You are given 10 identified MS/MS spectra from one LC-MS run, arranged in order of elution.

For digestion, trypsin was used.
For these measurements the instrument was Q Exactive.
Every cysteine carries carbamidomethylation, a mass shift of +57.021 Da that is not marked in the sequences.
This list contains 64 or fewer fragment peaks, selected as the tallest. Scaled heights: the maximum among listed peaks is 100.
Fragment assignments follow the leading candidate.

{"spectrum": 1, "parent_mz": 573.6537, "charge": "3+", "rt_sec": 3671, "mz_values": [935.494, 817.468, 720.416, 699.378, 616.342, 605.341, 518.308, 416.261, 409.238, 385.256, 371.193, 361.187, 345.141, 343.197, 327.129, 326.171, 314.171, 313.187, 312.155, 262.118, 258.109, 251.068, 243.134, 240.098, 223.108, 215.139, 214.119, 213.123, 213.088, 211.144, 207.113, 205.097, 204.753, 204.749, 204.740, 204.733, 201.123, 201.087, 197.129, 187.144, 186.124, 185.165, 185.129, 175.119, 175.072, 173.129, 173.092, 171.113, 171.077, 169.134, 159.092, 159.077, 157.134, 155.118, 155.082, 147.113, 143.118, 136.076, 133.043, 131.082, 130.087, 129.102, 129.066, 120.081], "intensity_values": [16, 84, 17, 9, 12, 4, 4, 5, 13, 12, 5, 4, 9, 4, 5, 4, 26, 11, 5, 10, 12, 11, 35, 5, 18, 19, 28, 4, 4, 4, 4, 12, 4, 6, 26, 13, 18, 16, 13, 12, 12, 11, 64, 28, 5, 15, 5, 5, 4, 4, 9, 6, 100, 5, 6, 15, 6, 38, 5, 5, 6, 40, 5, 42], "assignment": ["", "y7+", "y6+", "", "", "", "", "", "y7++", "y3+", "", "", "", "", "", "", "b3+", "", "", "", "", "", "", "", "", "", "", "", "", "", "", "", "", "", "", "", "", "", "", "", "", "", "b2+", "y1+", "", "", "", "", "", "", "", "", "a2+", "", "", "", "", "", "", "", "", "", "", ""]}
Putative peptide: ALELSSTSLPPTHPIR
Confidence in the match: 90%

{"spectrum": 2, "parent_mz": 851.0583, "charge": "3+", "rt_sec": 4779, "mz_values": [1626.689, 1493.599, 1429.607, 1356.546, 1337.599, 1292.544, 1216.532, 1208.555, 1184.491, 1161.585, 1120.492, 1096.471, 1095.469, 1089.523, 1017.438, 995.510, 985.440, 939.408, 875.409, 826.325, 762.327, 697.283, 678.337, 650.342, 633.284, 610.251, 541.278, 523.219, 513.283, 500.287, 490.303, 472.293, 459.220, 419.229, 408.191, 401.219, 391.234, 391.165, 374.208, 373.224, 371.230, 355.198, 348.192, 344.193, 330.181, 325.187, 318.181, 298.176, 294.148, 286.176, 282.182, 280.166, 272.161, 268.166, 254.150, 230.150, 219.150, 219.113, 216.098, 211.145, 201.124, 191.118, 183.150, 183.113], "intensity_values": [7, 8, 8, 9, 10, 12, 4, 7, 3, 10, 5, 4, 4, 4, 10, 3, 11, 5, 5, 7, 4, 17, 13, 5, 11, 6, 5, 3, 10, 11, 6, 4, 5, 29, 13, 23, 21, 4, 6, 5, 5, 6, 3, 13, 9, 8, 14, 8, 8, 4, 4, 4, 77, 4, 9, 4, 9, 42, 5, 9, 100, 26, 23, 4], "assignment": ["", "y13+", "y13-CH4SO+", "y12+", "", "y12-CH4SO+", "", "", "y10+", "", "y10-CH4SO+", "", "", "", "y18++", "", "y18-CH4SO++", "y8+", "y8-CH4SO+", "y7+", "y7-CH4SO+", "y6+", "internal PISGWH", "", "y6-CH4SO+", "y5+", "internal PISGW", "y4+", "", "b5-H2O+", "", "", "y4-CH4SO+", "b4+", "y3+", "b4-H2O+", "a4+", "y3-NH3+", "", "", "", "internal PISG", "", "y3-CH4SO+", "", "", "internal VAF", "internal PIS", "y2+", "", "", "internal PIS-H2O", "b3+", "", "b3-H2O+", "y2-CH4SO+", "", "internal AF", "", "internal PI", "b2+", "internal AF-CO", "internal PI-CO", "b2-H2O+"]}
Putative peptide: TVAFVPISGWHGDNMLESSDNM[Oxidation]K
Confidence in the match: 99%

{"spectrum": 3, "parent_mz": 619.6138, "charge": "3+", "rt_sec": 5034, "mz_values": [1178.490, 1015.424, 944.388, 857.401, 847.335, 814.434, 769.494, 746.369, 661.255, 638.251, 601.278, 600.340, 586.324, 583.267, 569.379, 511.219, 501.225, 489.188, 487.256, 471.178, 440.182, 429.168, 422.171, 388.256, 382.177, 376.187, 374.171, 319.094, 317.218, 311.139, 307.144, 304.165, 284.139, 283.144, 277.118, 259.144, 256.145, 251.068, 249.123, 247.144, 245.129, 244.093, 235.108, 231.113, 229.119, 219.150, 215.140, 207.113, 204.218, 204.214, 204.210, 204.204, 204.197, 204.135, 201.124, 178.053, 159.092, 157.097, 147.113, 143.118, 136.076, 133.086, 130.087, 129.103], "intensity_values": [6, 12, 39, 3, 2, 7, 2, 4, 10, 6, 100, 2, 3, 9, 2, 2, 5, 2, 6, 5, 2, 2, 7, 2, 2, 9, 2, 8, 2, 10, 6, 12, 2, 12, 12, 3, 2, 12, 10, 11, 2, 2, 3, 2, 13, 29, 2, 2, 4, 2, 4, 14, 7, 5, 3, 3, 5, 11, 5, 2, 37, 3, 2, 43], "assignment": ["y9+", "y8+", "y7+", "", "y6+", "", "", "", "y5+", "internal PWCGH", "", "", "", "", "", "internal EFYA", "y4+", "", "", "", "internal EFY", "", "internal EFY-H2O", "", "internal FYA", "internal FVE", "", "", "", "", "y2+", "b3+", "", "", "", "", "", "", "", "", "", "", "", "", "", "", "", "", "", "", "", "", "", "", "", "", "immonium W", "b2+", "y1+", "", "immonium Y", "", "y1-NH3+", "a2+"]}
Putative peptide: GVFVEFYAPWCGHCK
Confidence in the match: 99%
Likely co-fragmented peptide: IPFEIVDVAQDNEALGK, charge 3, m/z 619.99; its peaks: y2+ 204.135, y3+ 317.218, y4+ 388.256, b4+ 487.256, b5+ 600.340, y7+ 746.369, b7+ 814.434

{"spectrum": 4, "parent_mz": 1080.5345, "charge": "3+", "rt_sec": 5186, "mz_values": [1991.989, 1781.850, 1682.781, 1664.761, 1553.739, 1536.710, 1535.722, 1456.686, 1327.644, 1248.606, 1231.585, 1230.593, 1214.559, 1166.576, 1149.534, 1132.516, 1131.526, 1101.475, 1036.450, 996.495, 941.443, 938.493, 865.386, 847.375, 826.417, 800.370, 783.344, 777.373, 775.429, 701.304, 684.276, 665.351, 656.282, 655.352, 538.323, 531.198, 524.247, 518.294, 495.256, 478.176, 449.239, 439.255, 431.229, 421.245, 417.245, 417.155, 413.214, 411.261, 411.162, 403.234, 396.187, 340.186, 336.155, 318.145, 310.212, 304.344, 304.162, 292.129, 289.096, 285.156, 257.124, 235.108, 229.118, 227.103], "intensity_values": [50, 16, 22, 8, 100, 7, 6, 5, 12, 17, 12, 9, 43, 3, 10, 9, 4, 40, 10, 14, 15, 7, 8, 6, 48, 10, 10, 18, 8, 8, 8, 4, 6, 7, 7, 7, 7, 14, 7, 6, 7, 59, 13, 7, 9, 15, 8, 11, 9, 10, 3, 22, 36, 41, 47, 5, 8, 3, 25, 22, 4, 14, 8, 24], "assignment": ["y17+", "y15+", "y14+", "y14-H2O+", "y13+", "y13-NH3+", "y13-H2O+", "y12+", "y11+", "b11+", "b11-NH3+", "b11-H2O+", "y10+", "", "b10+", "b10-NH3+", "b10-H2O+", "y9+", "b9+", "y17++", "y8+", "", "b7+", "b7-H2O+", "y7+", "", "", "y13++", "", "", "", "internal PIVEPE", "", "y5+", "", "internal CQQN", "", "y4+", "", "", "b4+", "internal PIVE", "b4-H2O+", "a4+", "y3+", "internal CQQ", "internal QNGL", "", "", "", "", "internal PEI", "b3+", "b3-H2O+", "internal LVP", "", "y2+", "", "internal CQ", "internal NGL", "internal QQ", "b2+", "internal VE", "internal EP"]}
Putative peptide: YATICQQNGLVPIVEPEILCDGNHTLER
Confidence in the match: 99%

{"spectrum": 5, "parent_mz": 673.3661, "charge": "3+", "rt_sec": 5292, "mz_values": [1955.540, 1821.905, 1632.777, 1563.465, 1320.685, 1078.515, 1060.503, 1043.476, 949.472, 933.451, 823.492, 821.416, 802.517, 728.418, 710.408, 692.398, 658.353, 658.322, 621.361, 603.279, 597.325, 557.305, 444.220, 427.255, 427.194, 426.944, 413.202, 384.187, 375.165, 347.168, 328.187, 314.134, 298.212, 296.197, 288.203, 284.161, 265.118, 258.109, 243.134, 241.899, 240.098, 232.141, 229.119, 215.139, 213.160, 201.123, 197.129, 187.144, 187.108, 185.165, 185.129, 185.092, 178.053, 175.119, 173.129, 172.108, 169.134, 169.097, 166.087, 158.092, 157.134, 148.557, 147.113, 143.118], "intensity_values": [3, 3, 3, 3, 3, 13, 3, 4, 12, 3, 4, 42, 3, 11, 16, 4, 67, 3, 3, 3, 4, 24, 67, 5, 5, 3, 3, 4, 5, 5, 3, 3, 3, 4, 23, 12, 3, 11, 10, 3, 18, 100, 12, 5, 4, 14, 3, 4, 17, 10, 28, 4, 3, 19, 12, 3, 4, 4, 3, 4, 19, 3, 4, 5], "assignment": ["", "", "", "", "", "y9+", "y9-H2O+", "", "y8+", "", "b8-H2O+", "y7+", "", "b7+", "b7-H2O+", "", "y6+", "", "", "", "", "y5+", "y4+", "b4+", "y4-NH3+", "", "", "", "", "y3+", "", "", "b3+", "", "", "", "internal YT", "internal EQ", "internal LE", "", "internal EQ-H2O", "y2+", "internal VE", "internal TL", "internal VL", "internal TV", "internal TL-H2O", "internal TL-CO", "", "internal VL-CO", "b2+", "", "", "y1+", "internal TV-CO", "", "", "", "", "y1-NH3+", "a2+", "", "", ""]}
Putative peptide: LALETTVLVEQYTLPDGR
Confidence in the match: 99%

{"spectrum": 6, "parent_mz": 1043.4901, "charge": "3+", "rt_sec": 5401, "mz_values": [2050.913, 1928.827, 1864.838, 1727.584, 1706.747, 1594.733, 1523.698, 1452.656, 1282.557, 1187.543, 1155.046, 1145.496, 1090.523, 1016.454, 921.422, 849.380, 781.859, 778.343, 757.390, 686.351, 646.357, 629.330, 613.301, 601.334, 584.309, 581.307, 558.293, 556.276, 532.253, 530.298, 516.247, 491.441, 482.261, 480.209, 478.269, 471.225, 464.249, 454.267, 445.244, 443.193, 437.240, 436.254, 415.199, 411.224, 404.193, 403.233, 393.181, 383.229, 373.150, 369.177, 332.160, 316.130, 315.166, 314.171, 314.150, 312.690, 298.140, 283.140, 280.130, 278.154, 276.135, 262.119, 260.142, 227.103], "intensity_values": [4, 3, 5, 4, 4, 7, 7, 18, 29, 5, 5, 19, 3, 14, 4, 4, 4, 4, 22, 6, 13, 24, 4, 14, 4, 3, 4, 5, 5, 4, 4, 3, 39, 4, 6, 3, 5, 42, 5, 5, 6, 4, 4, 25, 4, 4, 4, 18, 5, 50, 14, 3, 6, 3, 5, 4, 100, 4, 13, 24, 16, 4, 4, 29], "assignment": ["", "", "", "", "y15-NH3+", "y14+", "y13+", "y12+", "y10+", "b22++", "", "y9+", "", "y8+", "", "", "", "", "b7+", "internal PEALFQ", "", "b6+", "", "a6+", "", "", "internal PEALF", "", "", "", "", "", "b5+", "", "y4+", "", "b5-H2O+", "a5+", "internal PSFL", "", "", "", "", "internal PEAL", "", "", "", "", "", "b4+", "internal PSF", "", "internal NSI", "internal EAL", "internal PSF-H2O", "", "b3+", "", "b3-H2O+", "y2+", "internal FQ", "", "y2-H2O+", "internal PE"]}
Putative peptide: APEALFQPSFLGM[Oxidation]EAAGIHETCYNSIMK
Confidence in the match: 99%

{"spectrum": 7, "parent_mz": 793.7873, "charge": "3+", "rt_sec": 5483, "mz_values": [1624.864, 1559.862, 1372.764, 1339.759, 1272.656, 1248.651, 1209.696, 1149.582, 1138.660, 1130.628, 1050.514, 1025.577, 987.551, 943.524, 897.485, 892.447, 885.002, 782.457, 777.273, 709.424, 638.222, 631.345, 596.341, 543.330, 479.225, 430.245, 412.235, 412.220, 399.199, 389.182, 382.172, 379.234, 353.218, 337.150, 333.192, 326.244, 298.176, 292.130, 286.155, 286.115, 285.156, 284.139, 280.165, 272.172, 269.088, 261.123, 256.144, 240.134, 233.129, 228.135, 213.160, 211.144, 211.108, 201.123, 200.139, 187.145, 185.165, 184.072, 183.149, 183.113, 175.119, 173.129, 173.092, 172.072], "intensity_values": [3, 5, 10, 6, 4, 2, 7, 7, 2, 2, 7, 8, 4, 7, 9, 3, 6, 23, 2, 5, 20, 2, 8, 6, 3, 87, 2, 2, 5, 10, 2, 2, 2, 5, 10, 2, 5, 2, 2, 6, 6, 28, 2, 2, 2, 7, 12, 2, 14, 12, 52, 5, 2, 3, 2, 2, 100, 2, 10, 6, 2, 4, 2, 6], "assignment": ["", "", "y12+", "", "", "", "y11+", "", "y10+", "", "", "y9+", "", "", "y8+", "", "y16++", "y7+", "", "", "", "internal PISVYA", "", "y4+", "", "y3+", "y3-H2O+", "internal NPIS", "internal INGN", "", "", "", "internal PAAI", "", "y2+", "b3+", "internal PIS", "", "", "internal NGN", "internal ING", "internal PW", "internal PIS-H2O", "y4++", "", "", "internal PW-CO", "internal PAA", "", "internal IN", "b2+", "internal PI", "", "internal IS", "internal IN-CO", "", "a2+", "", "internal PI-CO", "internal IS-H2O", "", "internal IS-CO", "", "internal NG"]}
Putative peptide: LVINGNPISVYALKDPAAIPWK
Confidence in the match: 99%

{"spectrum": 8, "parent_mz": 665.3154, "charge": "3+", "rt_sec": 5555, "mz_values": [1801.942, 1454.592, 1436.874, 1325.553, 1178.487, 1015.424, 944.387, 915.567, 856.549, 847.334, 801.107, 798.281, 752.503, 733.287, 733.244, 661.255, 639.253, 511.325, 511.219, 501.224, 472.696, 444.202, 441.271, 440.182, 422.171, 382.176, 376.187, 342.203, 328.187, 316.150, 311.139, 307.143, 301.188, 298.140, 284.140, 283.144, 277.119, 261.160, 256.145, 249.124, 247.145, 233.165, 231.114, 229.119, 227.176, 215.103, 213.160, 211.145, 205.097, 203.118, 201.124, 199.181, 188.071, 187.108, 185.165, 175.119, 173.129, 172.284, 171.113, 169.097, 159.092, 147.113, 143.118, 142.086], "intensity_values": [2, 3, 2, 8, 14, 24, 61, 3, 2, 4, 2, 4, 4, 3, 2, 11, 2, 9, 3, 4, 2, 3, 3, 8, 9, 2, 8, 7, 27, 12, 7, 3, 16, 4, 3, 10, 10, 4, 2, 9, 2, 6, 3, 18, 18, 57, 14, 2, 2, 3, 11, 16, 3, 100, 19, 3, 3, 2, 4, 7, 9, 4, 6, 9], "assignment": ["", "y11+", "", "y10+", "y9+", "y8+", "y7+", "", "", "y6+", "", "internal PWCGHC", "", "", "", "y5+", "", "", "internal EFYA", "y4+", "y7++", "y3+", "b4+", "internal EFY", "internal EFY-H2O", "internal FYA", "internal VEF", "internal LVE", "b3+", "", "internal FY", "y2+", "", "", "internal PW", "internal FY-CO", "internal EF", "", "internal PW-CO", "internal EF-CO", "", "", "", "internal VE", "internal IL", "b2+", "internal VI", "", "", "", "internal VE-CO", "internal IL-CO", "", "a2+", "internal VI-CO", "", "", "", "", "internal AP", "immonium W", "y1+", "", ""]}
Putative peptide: DVILVEFYAPWCGHCK
Confidence in the match: 99%

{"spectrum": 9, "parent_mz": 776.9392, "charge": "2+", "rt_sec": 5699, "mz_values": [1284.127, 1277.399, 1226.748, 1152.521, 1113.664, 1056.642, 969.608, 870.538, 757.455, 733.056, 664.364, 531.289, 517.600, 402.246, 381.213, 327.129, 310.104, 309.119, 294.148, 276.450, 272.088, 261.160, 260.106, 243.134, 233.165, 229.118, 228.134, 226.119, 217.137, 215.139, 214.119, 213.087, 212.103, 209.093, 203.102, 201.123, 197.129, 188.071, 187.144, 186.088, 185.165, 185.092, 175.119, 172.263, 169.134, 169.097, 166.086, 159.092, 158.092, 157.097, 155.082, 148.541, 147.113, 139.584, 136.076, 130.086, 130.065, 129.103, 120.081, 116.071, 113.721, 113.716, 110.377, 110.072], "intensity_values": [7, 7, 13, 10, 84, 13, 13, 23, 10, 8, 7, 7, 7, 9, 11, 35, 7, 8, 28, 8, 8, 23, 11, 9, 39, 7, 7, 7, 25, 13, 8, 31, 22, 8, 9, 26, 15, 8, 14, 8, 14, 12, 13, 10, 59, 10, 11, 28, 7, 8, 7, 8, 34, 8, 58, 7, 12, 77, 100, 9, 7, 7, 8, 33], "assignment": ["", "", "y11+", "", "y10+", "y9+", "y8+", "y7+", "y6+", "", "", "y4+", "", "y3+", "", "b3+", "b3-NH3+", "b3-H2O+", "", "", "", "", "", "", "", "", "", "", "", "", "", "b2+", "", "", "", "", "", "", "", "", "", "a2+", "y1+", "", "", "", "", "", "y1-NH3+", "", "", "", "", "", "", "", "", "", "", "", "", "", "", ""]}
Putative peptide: DPNLGSVILLENLR
Confidence in the match: 99%

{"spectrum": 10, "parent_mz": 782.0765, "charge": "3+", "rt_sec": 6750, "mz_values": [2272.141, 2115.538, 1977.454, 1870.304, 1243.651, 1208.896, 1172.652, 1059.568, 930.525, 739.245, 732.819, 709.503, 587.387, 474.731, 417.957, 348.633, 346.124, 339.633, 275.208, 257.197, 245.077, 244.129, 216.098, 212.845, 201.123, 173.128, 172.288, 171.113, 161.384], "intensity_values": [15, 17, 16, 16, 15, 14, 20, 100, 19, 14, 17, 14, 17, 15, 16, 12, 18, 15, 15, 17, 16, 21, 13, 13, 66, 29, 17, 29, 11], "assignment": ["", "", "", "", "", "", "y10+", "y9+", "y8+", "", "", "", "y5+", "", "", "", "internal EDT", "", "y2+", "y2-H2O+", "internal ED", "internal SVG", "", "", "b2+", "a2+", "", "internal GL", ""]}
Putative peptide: LSVGLEDTEDLIEDLDQALKK
Confidence in the match: 90%